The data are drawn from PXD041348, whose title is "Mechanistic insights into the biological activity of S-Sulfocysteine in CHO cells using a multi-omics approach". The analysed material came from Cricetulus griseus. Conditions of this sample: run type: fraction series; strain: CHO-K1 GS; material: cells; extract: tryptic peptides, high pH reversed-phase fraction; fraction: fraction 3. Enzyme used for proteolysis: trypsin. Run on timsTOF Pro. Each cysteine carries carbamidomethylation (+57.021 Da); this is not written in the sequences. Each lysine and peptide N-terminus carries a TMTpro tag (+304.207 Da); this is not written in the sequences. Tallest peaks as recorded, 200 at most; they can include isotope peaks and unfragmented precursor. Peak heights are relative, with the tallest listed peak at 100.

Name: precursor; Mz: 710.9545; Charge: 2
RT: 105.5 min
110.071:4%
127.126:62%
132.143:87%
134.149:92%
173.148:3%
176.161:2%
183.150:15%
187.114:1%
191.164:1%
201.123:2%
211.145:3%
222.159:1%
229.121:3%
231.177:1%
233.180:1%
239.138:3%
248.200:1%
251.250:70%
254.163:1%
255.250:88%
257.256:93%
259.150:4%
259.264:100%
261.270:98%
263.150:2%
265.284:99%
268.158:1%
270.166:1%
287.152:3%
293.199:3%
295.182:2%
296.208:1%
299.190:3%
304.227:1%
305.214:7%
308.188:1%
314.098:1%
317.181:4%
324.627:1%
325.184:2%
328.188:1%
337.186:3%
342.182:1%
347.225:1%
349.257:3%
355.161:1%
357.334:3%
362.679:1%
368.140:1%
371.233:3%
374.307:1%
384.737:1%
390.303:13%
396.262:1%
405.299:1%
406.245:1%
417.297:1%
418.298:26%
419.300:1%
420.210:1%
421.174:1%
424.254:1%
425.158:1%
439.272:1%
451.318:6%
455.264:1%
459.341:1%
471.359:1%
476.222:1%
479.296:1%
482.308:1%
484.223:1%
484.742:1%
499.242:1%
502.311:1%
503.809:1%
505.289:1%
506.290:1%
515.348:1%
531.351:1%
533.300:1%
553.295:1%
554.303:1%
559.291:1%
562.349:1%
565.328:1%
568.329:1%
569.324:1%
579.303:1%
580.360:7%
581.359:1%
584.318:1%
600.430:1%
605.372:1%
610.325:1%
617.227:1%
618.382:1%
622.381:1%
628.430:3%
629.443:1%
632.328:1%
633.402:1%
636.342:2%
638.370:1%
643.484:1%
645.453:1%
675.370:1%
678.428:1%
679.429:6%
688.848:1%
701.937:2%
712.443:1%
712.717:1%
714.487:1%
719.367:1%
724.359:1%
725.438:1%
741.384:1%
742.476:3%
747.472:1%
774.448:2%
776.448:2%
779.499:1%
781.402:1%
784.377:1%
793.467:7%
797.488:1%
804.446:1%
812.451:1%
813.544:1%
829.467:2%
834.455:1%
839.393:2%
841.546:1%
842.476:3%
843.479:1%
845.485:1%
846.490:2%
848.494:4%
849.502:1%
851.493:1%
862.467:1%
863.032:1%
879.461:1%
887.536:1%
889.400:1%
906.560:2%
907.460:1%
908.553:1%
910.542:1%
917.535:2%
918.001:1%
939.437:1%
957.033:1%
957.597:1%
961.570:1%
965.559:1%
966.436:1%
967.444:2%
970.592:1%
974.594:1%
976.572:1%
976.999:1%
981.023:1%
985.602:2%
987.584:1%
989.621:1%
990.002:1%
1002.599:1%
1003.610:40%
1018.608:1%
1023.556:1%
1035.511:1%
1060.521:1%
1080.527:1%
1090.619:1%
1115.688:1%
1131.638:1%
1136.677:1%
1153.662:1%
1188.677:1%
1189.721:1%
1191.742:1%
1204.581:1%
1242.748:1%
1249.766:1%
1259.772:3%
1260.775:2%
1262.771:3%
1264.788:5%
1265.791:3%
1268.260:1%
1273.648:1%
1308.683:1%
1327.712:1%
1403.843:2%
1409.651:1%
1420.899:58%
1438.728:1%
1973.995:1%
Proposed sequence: IPLNVEK, 90%
Mods: only the fixed ones
Elemental formula: C53[13C]14H115N11[15N]4O17
Calculated mass: 1419.8946 Da
Error: -0.1 ppm
Bond coverage: 6 of 6
Neutral mass: 1419.894 Da
Identified fragments: [(134.15, "reporter ion"), (132.14, "reporter ion"), (127.13, "reporter ion"), (1420.90, "prec"), (1003.61, "y6"), (418.30, "b1"), (390.30, "a1"), (580.36, "y2"), (793.47, "y4"), (305.21, "whole tag"), (451.32, "y1"), (679.43, "y3"), (742.48, "b4"), (628.43, "b3"), (985.60, "y6-H2O"), (701.94, "prec-H2O^2"), (776.45, "y4-NH3"), (906.56, "y5"), (419.30, "b1+i"), (562.35, "y2-H2O"), (970.59, "b6"), (841.55, "b5"), (515.35, "b2"), (813.54, "a5"), (581.36, "y2+i"), (600.43, "a3"), (502.31, "y6^2")]